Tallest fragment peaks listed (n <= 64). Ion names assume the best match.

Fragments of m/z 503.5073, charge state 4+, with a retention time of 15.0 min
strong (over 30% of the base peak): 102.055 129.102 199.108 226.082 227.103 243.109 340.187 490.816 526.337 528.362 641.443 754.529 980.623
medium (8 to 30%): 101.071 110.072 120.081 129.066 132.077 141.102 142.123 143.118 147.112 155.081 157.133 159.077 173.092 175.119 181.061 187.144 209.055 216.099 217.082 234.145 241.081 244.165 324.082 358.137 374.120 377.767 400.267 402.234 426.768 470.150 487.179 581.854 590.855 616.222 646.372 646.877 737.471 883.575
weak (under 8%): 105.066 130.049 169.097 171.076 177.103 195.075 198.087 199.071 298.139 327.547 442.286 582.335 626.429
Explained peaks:
101.071	imm Q
102.055	imm E
129.102	y1-H2O
141.102	int AP-CO
147.112	y1
169.097	int AP
198.087	int SQ-H2O
199.071	int ES-H2O
199.108	int PE-CO
216.099	int SQ
217.082	int ES
226.082	b2-NH3
227.103	int PE
243.109	b2
244.165	y2
298.139	int EAP
327.547	y8^3+
340.187	int PEL
358.137	b3
374.120	int DEE
377.767	y6^2+
400.267	y3
442.286	y7^2+
470.150	b4-NH3
487.179	b4
490.816	y8^2+
526.337	y9^2+
528.362	y4
581.854	y10-H2O^2+
582.335	y10-NH3^2+
590.855	y10^2+
616.222	b5
641.443	y5
646.372	y11-NH3^2+
646.877	y11-NH3^2+ M+1
737.471	int PELLKR
754.529	y6
883.575	y7
980.623	y8
Putative peptide: NQDEESQEAPELLKRPK
ID confidence: 99%
Theoretical neutral mass: 2010.0018 Da | Protein match: ATP-binding cassette sub-family F member 1 (ABCF1, Q8NE71) | Position in protein: 590-606 | Measured neutral mass: 2010.000 Da

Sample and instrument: This one is from Homo sapiens. Sample details: material: primary fibroblasts; treatment: untreated control; extract: nuclear protein fraction; method: LC-MS/MS Q Exactive, data-dependent, label-free. Digestion enzyme: trypsin. Fragmentation | HCD.